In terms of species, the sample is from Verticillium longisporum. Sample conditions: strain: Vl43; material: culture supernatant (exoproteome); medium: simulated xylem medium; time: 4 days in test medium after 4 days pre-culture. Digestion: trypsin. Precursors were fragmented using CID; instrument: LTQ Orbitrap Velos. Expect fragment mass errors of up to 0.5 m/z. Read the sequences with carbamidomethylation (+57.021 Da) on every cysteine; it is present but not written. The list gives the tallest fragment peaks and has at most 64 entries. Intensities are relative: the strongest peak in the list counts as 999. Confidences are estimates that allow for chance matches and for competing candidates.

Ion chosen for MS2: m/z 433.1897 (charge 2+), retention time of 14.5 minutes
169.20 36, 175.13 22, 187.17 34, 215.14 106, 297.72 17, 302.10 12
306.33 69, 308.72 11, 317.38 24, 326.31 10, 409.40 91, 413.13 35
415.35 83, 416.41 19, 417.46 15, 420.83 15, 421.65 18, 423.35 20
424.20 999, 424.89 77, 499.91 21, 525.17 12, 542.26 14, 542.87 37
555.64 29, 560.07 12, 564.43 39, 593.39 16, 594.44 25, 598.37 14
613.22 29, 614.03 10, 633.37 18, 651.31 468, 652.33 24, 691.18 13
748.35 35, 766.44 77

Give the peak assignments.
424.20 parent-H2O++, 651.31 y5+, 215.14 b2+, 766.44 y6+, 306.33 y2+, 564.43 y4+, 748.35 y6-H2O+, 413.13 b4-H2O+, 187.17 a2+, 652.33 y5+ iso1, 175.13 y1+

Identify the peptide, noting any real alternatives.
1) VDSEEMR (prob. 0.98)

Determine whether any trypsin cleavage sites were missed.
Count: 0.

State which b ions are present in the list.
b2.

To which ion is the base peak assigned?
That's parent-H2O++ at m/z 424.20, in other words the whole peptide after loss of water.